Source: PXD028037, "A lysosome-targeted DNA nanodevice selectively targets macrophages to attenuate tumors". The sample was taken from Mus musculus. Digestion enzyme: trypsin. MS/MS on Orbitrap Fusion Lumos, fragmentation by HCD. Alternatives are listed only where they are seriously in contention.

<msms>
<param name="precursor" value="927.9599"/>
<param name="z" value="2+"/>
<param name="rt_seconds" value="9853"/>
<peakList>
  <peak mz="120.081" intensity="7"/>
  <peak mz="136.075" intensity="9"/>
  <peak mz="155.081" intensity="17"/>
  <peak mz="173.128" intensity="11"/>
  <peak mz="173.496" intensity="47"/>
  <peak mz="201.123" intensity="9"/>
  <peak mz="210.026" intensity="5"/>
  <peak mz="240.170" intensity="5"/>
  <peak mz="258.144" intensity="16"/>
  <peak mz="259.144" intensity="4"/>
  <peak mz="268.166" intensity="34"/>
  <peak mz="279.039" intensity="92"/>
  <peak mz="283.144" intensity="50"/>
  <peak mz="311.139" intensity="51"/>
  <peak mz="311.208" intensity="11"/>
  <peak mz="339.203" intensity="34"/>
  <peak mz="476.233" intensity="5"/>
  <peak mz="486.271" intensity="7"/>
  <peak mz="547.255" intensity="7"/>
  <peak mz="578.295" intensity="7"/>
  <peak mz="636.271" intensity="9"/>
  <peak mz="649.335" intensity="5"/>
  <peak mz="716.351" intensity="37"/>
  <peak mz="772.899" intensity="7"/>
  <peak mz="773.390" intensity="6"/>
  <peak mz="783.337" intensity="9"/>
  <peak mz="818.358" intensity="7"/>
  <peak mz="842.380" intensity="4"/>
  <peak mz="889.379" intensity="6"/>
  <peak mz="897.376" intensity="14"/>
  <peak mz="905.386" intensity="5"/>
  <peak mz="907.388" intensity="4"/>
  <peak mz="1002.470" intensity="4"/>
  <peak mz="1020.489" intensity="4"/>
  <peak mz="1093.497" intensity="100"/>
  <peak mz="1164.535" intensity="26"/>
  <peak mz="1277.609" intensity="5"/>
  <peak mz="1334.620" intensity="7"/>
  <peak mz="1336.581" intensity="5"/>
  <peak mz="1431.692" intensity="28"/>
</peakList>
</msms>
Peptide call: FYLPGLAPVNFC[Carbamidomethyl]AEEK
How sure: 0.99
PTMs: carbamidomethylation on C12
Molecular formula: C87H127N19O24S
Monoisotopic mass: 1853.9022 Da
Error: +1.6 ppm
Explained intensity: 66%
Cleavages seen: 10 of 15
Protein's organism: Mus musculus
Specificity: one end was not made by the enzyme
Residues the ladder does not order: F1-Y2, P8-V9, A13-K16
Peak labels: 120.081 -> F immonium, 136.075 -> Y immonium, 155.081 -> int. PG, 258.144 -> y(2)-H2O+, 268.166 -> int. LPG, 283.144 -> a(2)+, 311.139 -> b(2)+, 339.203 -> int. PGLA, 476.233 -> y(4)+, 547.255 -> y(9)++, 578.295 -> b(5)+, 636.271 -> y(5)+, 716.351 -> y(13)++, 772.899 -> y(14)++, 783.337 -> y(6)+, 897.376 -> y(7)+, 1093.497 -> y(9)+, 1164.535 -> y(10)+, 1277.609 -> y(11)+, 1334.620 -> y(12)+, 1431.692 -> y(13)+